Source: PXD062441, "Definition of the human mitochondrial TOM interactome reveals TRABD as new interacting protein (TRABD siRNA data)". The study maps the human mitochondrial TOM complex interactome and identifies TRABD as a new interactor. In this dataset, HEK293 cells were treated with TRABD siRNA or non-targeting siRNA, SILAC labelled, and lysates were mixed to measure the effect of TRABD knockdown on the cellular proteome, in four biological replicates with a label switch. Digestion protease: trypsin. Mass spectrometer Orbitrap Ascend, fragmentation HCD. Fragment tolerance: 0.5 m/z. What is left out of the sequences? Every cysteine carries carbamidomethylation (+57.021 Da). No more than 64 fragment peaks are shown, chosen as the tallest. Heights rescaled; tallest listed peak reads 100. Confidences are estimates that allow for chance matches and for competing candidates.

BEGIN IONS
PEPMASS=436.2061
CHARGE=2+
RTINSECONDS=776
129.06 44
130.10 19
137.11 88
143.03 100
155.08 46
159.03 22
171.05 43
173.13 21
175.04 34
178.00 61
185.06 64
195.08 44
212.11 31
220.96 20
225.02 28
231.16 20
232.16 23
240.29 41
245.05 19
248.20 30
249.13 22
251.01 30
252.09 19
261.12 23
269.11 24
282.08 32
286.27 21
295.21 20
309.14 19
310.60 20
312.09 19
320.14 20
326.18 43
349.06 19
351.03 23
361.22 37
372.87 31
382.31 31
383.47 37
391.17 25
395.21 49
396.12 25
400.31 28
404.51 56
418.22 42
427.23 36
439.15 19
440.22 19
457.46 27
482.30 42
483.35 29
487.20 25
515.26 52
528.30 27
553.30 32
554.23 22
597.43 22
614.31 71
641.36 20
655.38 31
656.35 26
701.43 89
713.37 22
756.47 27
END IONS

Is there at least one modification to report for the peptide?
Yes, a heavy SILAC label on K8.

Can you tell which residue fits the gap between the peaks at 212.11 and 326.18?
Measured gap 114.07 versus residue mass 114.04: a match to asparagine (N).

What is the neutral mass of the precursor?
Using (m/z − 1.00728) × 2, the mass is 870.398 Da.

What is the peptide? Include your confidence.
AVDEMNGK(+8) (confidence 0.99)

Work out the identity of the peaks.
137.11 (y_1-H2O), 143.03 (a_2), 155.08 (y_1), 171.05 (b_2), 212.11 (y_2), 309.14 (y_3-NH3), 326.18 (y_3), 427.23 (prec-H2O²⁺), 440.22 (y_4-NH3), 701.43 (y_6)

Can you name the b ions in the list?
b2.

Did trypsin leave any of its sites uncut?
There are none.